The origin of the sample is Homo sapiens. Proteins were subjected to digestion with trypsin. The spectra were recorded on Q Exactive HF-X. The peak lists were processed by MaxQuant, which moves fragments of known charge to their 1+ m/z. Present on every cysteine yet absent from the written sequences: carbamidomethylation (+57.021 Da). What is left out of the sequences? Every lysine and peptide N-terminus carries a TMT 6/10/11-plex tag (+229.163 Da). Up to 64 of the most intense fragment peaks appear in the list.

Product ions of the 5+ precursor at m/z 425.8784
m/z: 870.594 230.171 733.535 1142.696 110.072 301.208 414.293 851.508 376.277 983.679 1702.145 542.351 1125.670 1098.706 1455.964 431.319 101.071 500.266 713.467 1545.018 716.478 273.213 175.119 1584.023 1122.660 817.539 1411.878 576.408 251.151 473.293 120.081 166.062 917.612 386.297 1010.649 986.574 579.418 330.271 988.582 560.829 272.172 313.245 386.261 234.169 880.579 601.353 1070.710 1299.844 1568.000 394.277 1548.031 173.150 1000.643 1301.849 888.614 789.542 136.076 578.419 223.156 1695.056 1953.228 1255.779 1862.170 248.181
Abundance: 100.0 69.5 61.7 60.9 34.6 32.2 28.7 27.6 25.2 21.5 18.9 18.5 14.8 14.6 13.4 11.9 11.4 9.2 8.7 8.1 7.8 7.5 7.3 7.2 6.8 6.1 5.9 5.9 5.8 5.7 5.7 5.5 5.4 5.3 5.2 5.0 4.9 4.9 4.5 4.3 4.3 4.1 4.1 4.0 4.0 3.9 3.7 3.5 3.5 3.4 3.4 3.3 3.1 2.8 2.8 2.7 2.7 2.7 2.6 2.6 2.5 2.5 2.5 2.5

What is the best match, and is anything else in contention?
{"ALQQKDIHKK": "99%"}

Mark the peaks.
- imm(Q), 101.071
- imm(H), 110.072
- int IH-CO, 223.156
- cleaved tag, 230.171
- int IH, 251.151
- a1, 273.213
- b1, 301.208
- y1, 376.277
- a2, 386.297
- b2, 414.293
- int KD, 473.293
- b3, 542.351
- int QKD, 601.353
- y2, 733.535
- y3, 870.594
- y4, 983.679
- b5-NH3, 1010.649
- y5, 1098.706
- b6-NH3, 1125.670
- b6, 1142.696
- b7, 1255.779
- y6, 1455.964
- y7, 1584.023
- y8-NH3, 1695.056